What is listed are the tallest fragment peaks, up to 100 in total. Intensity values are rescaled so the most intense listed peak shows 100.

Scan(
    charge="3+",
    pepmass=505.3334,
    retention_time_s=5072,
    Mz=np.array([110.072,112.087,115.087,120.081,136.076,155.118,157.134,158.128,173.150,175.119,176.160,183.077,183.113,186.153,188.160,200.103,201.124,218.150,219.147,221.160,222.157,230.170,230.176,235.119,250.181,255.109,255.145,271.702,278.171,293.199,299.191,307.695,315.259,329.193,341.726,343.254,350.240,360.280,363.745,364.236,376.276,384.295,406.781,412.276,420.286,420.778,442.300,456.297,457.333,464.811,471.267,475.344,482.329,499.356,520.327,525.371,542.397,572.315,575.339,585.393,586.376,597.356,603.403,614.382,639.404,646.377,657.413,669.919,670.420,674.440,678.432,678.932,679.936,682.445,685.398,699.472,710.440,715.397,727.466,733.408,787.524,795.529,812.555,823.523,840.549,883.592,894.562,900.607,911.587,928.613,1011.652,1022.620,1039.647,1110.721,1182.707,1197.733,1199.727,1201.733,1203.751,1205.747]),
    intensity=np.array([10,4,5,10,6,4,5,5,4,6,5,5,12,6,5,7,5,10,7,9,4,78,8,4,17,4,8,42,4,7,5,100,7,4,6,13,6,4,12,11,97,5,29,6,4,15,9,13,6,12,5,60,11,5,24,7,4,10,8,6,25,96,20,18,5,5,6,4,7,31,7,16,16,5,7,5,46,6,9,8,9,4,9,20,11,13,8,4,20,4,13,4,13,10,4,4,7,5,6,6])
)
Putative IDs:
- (tmt)-IRDILAQVK(tmt), 99%
Modified residues: a TMT 6/10/11-plex tag on the N-terminus and a TMT 6/10/11-plex tag on K9
Formula: C63[13C]8H126N16[15N]2O17
Precursor error: +1.7 ppm
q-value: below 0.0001
Observed mass: 1512.978 Da
Stretches of unproven order: none
Peak annotations:
- 307.695: b3++
- 376.276: y1
- 597.356: b3-NH3
- 230.170: whole tag
- 475.344: y2
- 710.440: b4-NH3
- 674.440: y4
- 586.376: y8++
- 520.327: b7++
- 823.523: b5-NH3
- 603.403: y3
- 911.587: b6
- 614.382: b3
- 250.181: b2++
- 420.778: b5++
- 1039.647: b7
- 456.297: b6++
- 343.254: b1
- 883.592: a6
- 1011.652: a7
- 482.329: b2-NH3
- 364.236: b4++
- 840.549: b5
- 787.524: y5
- 727.466: b4
- 812.555: a5
- 894.562: b6-NH3
- 200.103: AQ internal
- 315.259: a1
- 585.393: y3-H2O
- 657.413: y4-NH3
- 457.333: y2-H2O
- 699.472: a4
- 499.356: b2
- 1022.620: b7-NH3
- 112.087: imm(R-NH3)
- 900.607: y6

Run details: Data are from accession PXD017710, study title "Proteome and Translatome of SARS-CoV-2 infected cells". Species of origin: Homo sapiens. Conditions of this sample: run type: fraction series; material: cells; fraction: 7. Protease used: trypsin. Measured on Q Exactive HF (HCD).